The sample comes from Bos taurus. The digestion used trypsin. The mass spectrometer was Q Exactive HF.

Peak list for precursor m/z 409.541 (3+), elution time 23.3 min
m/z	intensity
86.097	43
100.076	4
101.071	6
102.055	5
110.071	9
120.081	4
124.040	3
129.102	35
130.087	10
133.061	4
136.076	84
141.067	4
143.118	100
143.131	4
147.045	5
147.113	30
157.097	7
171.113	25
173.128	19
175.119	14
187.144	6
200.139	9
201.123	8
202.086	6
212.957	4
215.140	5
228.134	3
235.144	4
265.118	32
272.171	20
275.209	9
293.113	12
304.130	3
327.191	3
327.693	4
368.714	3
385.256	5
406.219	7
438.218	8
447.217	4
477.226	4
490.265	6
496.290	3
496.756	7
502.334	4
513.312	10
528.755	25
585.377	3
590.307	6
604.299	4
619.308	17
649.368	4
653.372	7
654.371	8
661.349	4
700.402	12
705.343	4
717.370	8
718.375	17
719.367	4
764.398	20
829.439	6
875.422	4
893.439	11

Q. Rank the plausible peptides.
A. {"AVYEDM[Oxidation]NLKK": "almost certain, 99%"}

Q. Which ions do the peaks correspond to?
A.
86.097  L/I immonium
102.055  E immonium
129.102  y1-H2O
130.087  y1-NH3
136.076  Y immonium
143.118  a2
147.113  y1
171.113  b2
200.139  internal-NL-CO
228.134  internal-NL
265.118  internal-YE-CO
275.209  y2
293.113  internal-YE
438.218  y7-H2O^2
496.756  y8-CH4SO^2
502.334  y4
528.755  y8^2
649.368  y5
700.402  y6-CH4SO
764.398  y6
829.439  y7-CH4SO
875.422  y7-H2O
893.439  y7